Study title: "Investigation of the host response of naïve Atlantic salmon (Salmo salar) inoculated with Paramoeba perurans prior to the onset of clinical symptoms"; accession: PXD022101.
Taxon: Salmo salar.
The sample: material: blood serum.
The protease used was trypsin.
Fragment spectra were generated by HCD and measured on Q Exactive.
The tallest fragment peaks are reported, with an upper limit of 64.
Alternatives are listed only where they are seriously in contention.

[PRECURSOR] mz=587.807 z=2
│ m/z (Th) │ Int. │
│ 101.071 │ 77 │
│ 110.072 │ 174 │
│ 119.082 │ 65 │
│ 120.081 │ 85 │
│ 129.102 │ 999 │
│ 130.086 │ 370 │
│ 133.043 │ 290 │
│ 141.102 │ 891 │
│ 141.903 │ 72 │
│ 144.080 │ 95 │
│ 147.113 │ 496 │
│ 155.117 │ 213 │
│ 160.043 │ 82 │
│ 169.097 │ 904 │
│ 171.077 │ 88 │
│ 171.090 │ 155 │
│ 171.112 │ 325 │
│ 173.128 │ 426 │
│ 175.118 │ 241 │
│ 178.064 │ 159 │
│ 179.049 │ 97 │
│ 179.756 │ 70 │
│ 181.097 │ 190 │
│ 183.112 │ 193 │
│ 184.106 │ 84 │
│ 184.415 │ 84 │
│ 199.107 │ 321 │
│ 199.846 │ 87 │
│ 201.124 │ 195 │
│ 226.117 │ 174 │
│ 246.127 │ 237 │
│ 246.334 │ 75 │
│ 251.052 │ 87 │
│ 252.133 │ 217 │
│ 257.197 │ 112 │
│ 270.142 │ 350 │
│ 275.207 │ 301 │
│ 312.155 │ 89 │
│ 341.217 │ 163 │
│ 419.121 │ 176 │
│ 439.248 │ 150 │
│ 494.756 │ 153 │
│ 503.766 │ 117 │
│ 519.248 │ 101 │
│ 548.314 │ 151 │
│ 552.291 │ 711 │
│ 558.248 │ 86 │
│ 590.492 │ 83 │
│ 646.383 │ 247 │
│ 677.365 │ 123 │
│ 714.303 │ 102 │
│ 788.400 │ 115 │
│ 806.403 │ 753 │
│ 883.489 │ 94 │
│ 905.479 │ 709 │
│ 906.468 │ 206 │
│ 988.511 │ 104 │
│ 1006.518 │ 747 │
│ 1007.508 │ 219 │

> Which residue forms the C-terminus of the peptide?
K = lysine.

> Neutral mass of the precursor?
The calculation (m/z − 1.00728) × 2 returns 1173.599 Da.

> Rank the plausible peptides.
* APTVEEC[+57.0215]IKK [0.90]

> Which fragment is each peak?
- y1-H2O, 129.102
- b2, 169.097
- a2, 141.102
- y6, 806.403
- y8, 1006.518
- y9++, 552.291
- y7, 905.479
- y1, 147.113
- int TV-CO, 173.128
- y1-NH3, 130.086
- b3, 270.142
- int PT-CO, 171.112
- int PT, 199.107
- y2, 275.207
- immonium C(cam), 133.043
- b3-H2O, 252.133
- int TV, 201.124
- int TV-H2O, 183.112
- int PT-H2O, 181.097
- int EEC[+57.0215], 419.121
- y8-H2O++, 494.756
- y4, 548.314
- y5, 677.365
- y8++, 503.766
- y6-H2O, 788.400
- y2-H2O, 257.197
- y8-H2O, 988.511

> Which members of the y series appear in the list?
y1, y2, y4, y5, y6, y7, y8 and y9.

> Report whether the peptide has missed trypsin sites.
Uncut after K9; total 1.